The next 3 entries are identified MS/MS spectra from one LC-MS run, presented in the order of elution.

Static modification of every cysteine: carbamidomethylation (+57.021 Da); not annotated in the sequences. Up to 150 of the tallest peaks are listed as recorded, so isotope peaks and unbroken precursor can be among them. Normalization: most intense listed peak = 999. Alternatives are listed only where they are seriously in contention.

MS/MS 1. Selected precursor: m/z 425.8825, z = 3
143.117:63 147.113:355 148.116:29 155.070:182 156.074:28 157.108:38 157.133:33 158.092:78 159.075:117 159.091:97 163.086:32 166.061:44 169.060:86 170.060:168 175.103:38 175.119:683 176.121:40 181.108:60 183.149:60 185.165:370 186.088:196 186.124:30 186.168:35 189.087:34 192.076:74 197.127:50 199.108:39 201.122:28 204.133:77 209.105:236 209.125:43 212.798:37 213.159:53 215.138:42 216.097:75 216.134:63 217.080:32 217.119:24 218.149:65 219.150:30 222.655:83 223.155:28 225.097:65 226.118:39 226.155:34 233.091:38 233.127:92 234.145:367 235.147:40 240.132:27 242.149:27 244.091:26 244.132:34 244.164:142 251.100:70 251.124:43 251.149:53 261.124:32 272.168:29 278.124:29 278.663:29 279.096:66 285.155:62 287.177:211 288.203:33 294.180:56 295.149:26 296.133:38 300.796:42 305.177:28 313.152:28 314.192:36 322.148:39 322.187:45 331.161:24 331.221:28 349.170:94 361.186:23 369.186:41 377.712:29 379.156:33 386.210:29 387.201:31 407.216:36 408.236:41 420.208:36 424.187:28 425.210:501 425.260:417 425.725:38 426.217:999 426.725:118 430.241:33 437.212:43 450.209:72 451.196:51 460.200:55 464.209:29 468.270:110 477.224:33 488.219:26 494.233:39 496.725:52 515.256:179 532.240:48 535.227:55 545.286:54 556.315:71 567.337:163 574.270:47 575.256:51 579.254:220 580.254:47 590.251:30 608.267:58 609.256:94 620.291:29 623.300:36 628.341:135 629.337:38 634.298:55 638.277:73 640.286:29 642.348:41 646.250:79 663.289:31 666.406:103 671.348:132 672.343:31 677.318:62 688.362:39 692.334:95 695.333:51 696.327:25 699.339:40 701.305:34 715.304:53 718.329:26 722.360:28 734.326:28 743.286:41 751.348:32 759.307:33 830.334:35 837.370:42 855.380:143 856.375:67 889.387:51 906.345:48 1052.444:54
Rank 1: VIAHSQYQN[+0.9840]SK
Probability: 98%
Ion assignments: y1 = 147.113, y2 = 234.145, y3 = 349.170, y4 = 477.224, y5 = 640.286, y7 = 855.380, y8++ = 496.725, y9++ = 532.240, b2 = 213.159, y2-H2O = 216.134, y2-NH3 = 217.119, y3-H2O = 331.161, y4-NH3 = 460.200, y7-H2O = 837.370, y8-NH3++ = 488.219, a2 = 185.165, precursor-NH3+++ = 420.208, y1 M+1 = 148.116, a2 M+1 = 186.168, y2 M+1 = 235.147

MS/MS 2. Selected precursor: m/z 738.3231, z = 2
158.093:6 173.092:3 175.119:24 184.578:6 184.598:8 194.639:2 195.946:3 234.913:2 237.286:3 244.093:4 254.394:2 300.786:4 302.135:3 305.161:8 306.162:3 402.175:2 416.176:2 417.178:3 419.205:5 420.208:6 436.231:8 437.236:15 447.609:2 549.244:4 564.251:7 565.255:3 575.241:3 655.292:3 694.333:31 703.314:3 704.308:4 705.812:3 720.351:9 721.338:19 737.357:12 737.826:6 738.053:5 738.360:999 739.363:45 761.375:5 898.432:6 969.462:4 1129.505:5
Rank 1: TPM[+15.9949]CAHCNQAIR via the M+1 peak
Probability: 85%
Ion assignments: y1 = 175.119, y6 = 761.375, y7 = 898.432, y8 = 969.462, y9 = 1129.505, y1-NH3 = 158.093, precursor++ = 737.826

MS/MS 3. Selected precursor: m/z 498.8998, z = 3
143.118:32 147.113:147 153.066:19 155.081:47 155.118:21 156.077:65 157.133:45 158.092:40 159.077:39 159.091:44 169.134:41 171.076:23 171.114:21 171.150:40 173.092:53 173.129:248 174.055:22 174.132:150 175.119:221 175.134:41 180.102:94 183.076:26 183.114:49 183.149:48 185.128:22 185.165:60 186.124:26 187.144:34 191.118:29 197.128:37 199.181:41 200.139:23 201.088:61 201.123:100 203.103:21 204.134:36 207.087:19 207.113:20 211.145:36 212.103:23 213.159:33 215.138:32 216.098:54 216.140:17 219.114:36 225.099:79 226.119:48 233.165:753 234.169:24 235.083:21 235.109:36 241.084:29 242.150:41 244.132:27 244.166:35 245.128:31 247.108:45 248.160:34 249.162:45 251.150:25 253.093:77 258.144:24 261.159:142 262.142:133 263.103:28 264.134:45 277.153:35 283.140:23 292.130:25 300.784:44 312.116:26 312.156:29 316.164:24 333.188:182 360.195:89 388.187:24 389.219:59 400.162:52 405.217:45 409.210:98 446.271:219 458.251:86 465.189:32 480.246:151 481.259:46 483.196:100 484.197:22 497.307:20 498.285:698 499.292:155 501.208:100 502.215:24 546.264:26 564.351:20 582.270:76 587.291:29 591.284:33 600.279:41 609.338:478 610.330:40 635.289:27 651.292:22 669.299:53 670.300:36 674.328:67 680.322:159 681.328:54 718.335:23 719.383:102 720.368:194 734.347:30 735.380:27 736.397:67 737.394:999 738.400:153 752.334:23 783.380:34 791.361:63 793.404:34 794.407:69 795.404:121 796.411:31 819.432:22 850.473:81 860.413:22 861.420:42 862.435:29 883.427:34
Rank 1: N[+0.9840]HFTVSQAEAFDK
Probability: 99%
Ion assignments: y1 = 147.113, y2 = 262.142, y3 = 409.210, y4 = 480.246, y6 = 680.322, b2 = 253.093, b3 = 400.162, b4 = 501.208, b5 = 600.279, y2-H2O = 244.132, y5-H2O = 591.284, y7-NH3 = 791.361, b2-H2O = 235.083, b4-H2O = 483.196, b5-H2O = 582.270, b5-NH3++ = 292.130, b6-H2O = 669.299, a2 = 225.099, b4-H2O M+1 = 484.197, b4 M+1 = 502.215, b6-H2O M+1 = 670.300, y6 M+1 = 681.328

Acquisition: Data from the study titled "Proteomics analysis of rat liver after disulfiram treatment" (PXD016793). Sample organism: Rattus norvegicus. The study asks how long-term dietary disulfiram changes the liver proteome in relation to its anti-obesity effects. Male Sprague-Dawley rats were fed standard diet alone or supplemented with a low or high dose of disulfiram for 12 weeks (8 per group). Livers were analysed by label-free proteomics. Protein cleavage by trypsin. Precursors were fragmented using HCD; instrument: Q Exactive.